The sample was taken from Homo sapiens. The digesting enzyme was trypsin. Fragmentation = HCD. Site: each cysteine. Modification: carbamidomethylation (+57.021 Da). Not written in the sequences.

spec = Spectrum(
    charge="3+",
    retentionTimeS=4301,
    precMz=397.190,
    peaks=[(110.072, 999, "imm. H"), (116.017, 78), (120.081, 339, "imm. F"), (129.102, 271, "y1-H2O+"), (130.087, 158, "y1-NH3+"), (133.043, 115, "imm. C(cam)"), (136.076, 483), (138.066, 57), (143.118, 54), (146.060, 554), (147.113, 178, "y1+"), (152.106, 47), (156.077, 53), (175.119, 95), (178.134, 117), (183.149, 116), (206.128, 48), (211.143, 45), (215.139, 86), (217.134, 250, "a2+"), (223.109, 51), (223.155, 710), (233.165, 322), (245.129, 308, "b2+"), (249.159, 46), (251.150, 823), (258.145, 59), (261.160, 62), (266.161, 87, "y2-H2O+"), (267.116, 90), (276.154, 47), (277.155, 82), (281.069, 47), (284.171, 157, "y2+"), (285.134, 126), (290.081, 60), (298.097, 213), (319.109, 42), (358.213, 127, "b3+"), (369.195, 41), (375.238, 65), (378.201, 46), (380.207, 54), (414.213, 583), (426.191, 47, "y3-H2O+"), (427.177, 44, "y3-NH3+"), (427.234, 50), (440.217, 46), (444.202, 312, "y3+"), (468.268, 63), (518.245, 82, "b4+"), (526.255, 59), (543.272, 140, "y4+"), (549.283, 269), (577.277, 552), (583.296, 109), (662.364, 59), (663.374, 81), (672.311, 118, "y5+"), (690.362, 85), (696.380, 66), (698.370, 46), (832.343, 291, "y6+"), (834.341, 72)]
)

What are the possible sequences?
PFICEVCHK, probability 0.99

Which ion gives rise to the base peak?
m/z 110.072 is labelled imm. H, which refers to the immonium ion of histidine.

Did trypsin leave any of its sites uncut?
Count: 0.

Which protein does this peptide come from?
Histone-lysine N-methyltransferase PRDM16 (PRDM16, Q9HAZ2), residues 393 to 401; number of other genes with the same peptide: 1.

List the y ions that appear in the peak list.
y1, y2, y3, y4, y5 and y6.